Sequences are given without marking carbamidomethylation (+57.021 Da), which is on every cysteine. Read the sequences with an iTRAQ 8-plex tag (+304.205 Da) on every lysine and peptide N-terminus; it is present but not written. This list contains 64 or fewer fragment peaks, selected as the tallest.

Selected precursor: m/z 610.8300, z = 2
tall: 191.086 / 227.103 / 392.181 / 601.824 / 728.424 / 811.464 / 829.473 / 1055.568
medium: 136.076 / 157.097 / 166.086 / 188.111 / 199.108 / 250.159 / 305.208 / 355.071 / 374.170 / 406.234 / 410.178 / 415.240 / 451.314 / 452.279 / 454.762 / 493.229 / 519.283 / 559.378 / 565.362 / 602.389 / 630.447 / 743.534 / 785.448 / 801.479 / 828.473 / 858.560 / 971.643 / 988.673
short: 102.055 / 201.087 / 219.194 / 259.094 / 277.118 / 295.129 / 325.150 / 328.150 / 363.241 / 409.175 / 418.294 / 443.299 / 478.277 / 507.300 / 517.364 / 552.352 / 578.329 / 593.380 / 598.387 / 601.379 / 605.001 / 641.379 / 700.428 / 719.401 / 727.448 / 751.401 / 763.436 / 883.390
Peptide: FLYTPEF - 0.99
Mods: only the fixed ones
Chemical formula: C54[13C]7H85N10[15N]O15
Calculated monoisotopic mass: 1219.6432 Da
Observed mass: 1219.645 Da
Ions assigned:
b4	829.473
y3	392.181
PE internal	227.103
b3	728.424
b6	1055.568
b4-H2O	811.464
p-H2O^2+	601.824
y1	166.086
b2	565.362
y4	493.229
b1	452.279
TP internal	199.108
y3-H2O	374.170
imm Y	136.076
a4	801.479
y2-H2O	277.118
y2	295.129
a3	700.428
TPE internal	328.150
imm E	102.055

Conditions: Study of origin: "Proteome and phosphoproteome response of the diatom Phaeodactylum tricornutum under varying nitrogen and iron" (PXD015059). Sample source (organism): Phaeodactylum tricornutum. Conditions of this sample: material: cells. The peptides come from proteins digested with trypsin. Instrument for these spectra: LTQ Orbitrap Velos.